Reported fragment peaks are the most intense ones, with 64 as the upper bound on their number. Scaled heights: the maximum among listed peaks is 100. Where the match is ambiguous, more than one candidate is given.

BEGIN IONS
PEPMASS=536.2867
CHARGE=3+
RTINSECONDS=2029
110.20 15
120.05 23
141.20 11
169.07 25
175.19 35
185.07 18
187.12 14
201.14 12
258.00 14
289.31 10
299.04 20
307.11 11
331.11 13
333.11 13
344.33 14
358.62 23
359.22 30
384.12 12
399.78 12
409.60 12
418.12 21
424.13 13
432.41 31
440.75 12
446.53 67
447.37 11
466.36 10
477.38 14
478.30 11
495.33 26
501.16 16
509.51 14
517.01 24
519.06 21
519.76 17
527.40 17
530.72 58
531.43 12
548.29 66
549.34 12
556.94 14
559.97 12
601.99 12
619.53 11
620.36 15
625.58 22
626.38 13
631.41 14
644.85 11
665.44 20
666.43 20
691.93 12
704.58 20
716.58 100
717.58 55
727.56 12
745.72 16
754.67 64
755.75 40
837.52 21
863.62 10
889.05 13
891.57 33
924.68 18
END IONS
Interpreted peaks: {"Imm-H": 110.20, "Imm-F": 120.05, "y1": 175.19, "b8(2+)": 446.53, "y4 or y9(2+)": 548.29, "y5": 619.53, "b6": 625.58, "y6": 716.58, "y6 iso1": 717.58, "b7": 754.67, "b7 iso1": 755.75, "b8": 891.57}
Best hit: RLNGALEHPAPFER, 99%
Theoretical neutral mass: 1605.8376 Da | Share of listed intensity explained: 38% | Protein match: UvrABC system protein A (uvrA, A0A2N9ALM6) | Position in protein: 705-718 | Protein's organism: Methylorubrum extorquens | Precursor neutral mass: 1605.838 Da | Residues whose order the peaks leave open: R1-L6, A10-E13

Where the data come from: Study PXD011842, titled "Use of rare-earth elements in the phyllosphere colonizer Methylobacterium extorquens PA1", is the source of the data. The sample was obtained from Methylorubrum extorquens PA1. The sample was digested using trypsin. Instrument and fragmentation method: Orbitrap Fusion, HCD. Fragment tolerance: 0.5 m/z.